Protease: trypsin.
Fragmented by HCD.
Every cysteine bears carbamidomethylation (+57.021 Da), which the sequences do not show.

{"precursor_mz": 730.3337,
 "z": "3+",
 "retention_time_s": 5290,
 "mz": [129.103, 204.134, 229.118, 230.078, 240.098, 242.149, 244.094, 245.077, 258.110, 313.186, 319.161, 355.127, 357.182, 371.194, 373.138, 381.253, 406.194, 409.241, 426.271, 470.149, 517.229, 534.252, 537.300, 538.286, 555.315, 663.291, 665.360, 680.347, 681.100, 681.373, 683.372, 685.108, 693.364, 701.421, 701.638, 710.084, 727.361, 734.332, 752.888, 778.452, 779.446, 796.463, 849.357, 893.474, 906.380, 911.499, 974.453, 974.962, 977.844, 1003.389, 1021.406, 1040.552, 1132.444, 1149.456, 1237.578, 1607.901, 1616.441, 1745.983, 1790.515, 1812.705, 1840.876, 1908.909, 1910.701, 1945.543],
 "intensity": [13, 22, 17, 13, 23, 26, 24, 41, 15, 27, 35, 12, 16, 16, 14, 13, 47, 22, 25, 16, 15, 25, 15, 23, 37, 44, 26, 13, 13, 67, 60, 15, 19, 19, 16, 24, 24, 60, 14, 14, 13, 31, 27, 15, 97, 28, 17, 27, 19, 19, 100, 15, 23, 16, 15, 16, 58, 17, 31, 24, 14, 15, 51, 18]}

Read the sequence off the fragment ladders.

Precursor neutral mass is 2187.979 Da (m/z 730.3337, charge state 3+).

y ladder, starting at 19.018 for water plus a proton, read from the C-terminus:
y2 204.134: +185.116 = a gap that may be G + K (this step gives no order)
y3 319.161: +115.027 = a gap consistent with D
y4 406.194: +87.033 = S
y5 534.252: +128.058 = Q
y6 663.291: +129.039 = E
y7 734.332: +71.041 = A
y8 849.357: +115.025 = D
y9 906.380: +57.023 = G
y10 1021.406: +115.026 = D
y11 1149.456: +128.050 = Q
Taking the last y ion from MH+ leaves 1039.53 = unidentified residues

b ions read from the N-terminal end; the starting point is a proton (1.007):
b2 242.149: +241.142 = a gap that may be L/I + Q (this step gives no order)
b3 313.186: +71.037 = A
b4 426.271: +113.085 = L/I
b5 555.315: +129.044 = E
b6 683.372: +128.057 = Q
b7 796.463: +113.091 = L/I

From b 796.463, y 1149.456 and the neutral mass: 244.07 = a gap that may be D + E, or M(+15.99) + P (this step gives no order)

That gives [241.142]ALEQL[244.07]QDGDAEQS[115.027][185.116]; these steps do not settle the rest. I and L are not distinguished.

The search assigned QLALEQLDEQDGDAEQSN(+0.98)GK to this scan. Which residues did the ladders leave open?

- QL: calculated 241.143, observed 241.142
- DE: calculated 244.070, observed 244.07
- N(+0.98): calculated 115.027, observed 115.027
- GK: calculated 185.116, observed 185.116
Peptide mass: 2187.977 Da (calculated).

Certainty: 99%
Peak labels:
* 129.103 = y1-18
* 204.134 = y2
* 229.118 = LD internal
* 240.098 = EQ-18 internal
* 242.149 = b2
* 244.094 = QD internal
* 245.077 = DE internal
* 258.110 = EQ internal
* 313.186 = b3
* 319.161 = y3
* 355.127 = DEQ-18 internal
* 371.194 = LEQ internal
* 373.138 = DEQ internal
* 406.194 = y4
* 409.241 = b4-17
* 426.271 = b4
* 517.229 = y5-17
* 534.252 = y5
* 537.300 = b5-18
* 538.286 = b5-17
* 555.315 = b5
* 663.291 = y6
* 665.360 = b6-18
* 683.372 = b6
* 734.332 = y7
* 778.452 = b7-18
* 796.463 = b7
* 849.357 = y8
* 893.474 = b8-18
* 906.380 = y9
* 1003.389 = y10-18
* 1021.406 = y10
* 1132.444 = y11-17
* 1149.456 = y11